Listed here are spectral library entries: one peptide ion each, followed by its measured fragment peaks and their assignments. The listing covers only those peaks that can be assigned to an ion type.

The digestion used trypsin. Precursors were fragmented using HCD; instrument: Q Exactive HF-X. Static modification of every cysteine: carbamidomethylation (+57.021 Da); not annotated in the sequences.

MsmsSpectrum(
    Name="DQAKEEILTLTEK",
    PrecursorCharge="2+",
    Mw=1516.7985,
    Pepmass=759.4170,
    ms2=[(129.104, 780, "y1-H2O"), (130.089, 161, "y1-NH3"), (147.115, 371, "y1"), (197.132, 68, "int(LT-H2O)"), (200.142, 408, "int(AK)"), (215.143, 56, "int(LT)"), (216.101, 79, "a2"), (226.086, 81, "b2-H2O"), (227.069, 133, "b2-NH3"), (244.097, 1000, "b2"), (258.149, 213, "y2-H2O"), (276.160, 239, "y2"), (315.135, 440, "b3"), (377.209, 538, "y3"), (443.232, 78, "b4"), (490.294, 192, "y4"), (505.771, 68, "b9-H2O^2"), (514.775, 78, "b9^2"), (554.267, 90, "b5-H2O"), (572.277, 163, "b5"), (591.344, 281, "y5"), (602.353, 285, "y10^2"), (637.874, 300, "y11^2"), (692.898, 218, "y12-H2O^2"), (693.393, 271, "y12-NH3^2"), (701.323, 97, "b6"), (701.903, 177, "y12^2"), (704.429, 271, "y6"), (750.413, 267, "precursor-H2O^2"), (750.909, 295, "precursor-NH3^2"), (814.406, 123, "b7"), (817.518, 200, "y7"), (927.493, 165, "b8"), (946.560, 349, "y8"), (1028.537, 105, "b9"), (1057.602, 96, "y9-H2O"), (1075.603, 711, "y9"), (1141.628, 67, "b10"), (1203.701, 282, "y10"), (1274.731, 213, "y11")]
)
Confidence in the match: very high

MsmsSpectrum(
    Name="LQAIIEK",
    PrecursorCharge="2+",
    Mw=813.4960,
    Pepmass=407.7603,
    ms2=[(101.073, 136, "imm(Q)"), (102.057, 132, "imm(E)"), (129.104, 648, "y1-H2O"), (130.088, 420, "y1-NH3"), (147.115, 956, "y1"), (225.127, 268, "b2-NH3"), (242.154, 455, "b2"), (258.148, 316, "y2-H2O"), (276.159, 407, "y2"), (298.217, 143, "int(AII)"), (313.191, 226, "b3"), (342.213, 197, "y6-H2O^2"), (389.244, 426, "y3"), (502.331, 169, "y4"), (573.370, 1000, "y5"), (684.403, 484, "y6-NH3"), (701.430, 357, "y6")]
)
Confidence in the match: very high